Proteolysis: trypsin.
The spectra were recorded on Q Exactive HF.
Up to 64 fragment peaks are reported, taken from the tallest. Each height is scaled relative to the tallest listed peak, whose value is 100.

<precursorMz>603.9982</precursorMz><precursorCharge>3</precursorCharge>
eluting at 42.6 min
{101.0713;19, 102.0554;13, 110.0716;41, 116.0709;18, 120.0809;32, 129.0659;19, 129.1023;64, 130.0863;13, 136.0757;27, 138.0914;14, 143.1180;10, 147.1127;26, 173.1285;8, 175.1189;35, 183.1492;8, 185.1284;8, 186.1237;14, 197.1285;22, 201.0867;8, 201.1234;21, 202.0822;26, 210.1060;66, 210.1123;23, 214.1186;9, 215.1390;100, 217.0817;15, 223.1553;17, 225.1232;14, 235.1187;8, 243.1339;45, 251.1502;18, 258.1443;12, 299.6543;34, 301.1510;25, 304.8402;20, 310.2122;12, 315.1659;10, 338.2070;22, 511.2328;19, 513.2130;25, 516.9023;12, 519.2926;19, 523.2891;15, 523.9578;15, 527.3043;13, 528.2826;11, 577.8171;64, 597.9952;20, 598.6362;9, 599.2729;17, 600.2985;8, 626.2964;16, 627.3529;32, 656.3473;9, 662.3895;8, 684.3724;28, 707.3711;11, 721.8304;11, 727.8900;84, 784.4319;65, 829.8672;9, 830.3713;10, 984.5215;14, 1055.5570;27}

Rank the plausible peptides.
EIISNVVASQIESHKR
Posterior probability: 99%
Lower-ranked matches: none

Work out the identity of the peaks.
175.1189 y_1, 527.3043 y_4, 656.3473 y_5, 984.5215 y_8, 1055.5570 y_9, 528.2826 y_9^2+, 577.8171 y_10^2+, 627.3529 y_11^2+, 684.3724 y_12^2+, 727.8900 y_13^2+, 784.4319 y_14^2+, 523.2891 y_14^3+, 243.1339 b_2, 225.1232 b_2-H2O, 338.2070 b_3-H2O, 102.0554 a_1, 215.1390 a_2, 597.9952 prec-H2O^3+, 173.1285 int IS-CO, 186.1237 int NV-CO, 201.1234 int IS, 202.0822 int SN, 214.1186 int NV, 217.0817 int ES, 258.1443 int VAS, 301.1510 int SNV, 315.1659 int ISN, 101.0713 immonium Q, 110.0716 immonium H